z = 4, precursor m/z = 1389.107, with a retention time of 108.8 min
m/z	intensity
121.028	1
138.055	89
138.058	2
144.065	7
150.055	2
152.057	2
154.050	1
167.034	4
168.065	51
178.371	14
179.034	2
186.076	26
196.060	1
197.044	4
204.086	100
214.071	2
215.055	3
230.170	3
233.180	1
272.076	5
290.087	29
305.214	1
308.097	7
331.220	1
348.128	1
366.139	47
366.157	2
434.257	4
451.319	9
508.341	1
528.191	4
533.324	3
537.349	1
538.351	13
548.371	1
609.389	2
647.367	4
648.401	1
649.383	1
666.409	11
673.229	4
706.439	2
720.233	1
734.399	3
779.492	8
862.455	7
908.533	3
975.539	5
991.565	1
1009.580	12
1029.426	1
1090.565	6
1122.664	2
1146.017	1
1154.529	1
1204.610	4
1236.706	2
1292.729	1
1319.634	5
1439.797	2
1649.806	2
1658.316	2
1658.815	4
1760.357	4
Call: no confident match
Observed mass: 5552.399 Da

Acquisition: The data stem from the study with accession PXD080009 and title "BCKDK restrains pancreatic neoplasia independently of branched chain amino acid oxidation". The sample material stems from Mus musculus. Sample conditions: material: pancreas tissue; extract: phosphopeptide enrichment (Fe-NTA). Protease for the digest: trypsin. The spectra come from Orbitrap Fusion Lumos, and fragmentation was by HCD.